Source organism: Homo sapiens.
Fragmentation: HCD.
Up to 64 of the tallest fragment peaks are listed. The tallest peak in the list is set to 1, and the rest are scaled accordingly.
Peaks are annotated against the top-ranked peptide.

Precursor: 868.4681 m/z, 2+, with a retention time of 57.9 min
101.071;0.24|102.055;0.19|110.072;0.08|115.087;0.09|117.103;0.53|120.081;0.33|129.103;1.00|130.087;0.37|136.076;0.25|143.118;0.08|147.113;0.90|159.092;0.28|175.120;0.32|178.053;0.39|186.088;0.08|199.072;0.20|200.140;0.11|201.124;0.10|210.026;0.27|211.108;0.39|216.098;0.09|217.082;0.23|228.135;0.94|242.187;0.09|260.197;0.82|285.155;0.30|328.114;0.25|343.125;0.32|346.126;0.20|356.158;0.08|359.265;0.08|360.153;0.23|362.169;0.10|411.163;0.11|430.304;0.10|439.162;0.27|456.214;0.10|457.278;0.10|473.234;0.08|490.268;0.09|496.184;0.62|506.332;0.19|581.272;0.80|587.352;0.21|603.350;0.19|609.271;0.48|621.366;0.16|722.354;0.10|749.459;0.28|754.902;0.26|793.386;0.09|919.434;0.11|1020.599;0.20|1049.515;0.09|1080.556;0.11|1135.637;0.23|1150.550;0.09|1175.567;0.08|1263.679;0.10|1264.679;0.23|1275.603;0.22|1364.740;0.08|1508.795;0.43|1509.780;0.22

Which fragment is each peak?
147.11 = y(1); 260.20 = y(2); 359.27 = y(3); 506.33 = y(4); 621.37 = y(5); 749.46 = y(6); 1020.60 = y(9); 1135.64 = y(10); 1364.74 = y(12); 1508.80 = y(14); 754.90 = y(14)^2+; 228.14 = b(2); 285.16 = b(3); 473.23 = b(5); 129.10 = y(1)-H2O; 130.09 = y(1)-NH3; 242.19 = y(2)-H2O; 603.35 = y(5)-H2O; 211.11 = b(2)-NH3; 456.21 = b(5)-NH3; 200.14 = a(2); 186.09 = internal-QG; 362.17 = internal-DFV; 490.27 = internal-KDFV; 101.07 = imm Q; 120.08 = imm F

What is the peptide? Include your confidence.
VQGSTQDSAIKDFVLK - confident

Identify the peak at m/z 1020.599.
The signal at m/z 1020.599 is annotated y(9): the last 9 residues (SAIKDFVLK), charge 1+.

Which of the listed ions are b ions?
b2, b3 and b5.

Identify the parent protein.
Protein disulfide-isomerase A4 (PDIA4, P13667), residues 376 to 391.